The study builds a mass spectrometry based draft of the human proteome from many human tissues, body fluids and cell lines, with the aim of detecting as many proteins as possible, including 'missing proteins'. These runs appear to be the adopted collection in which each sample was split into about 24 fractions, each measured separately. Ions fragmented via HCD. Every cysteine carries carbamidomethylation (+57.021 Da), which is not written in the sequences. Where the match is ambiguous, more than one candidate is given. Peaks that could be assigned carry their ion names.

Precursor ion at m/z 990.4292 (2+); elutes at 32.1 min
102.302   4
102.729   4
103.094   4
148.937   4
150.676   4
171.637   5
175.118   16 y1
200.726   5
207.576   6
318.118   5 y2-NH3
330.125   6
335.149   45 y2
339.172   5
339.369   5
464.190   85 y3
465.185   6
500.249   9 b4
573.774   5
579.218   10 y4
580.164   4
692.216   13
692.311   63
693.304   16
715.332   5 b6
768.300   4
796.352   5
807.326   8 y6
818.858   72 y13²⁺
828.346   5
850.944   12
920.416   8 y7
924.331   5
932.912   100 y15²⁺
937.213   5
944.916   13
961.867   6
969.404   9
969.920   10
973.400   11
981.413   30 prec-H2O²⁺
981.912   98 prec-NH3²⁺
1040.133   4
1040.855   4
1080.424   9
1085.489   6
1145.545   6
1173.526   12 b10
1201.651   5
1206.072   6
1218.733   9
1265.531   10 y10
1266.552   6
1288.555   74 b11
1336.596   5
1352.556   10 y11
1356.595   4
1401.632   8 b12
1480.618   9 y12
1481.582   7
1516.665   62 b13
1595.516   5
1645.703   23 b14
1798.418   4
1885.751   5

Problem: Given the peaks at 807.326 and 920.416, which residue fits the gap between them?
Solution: gap=113.090; residue=leucine or isoleucine (L/I); residue mass=113.084

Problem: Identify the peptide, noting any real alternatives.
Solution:
1. DLDRQSGQCLDIDECR - 99%

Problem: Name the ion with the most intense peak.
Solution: m/z 932.912 is due to y15²⁺, that is, the last 15 residues (LDRQSGQCLDIDECR), charge 2+.